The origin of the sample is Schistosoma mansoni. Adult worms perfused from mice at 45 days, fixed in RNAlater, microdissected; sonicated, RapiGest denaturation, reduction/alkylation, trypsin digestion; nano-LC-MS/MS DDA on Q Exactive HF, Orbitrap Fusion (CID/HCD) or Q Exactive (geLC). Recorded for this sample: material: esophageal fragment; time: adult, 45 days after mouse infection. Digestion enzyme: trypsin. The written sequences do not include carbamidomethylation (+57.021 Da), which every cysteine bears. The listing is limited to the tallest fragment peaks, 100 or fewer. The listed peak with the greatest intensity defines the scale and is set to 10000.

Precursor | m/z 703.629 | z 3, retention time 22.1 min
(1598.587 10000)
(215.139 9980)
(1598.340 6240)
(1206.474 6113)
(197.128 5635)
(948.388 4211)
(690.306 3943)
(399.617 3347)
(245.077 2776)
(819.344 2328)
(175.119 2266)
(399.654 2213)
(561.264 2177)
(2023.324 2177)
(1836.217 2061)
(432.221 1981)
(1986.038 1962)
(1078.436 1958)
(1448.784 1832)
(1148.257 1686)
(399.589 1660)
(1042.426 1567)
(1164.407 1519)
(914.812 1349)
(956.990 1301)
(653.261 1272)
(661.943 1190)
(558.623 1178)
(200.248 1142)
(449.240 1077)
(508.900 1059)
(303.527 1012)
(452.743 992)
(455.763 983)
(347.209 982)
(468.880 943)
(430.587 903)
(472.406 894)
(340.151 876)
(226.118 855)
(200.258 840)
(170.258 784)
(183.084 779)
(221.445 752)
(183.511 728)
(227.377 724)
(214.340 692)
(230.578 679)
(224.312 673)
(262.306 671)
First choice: EIDESSNKEEEEEEQER, probability 90%
Modifications: none | Formula: C82H129N23O42 | Theoretical neutral mass: 2107.8665 Da | Share of listed intensity explained: 32% | Residues whose order the peaks leave open: E1-K8, Q15-E16
Peak assignments:
- 175.119: y1
- 432.221: y3
- 561.264: y4
- 690.306: y5
- 819.344: y6
- 948.388: y7
- 1206.474: y9
- 340.151: b3-H2O
- 215.139: a2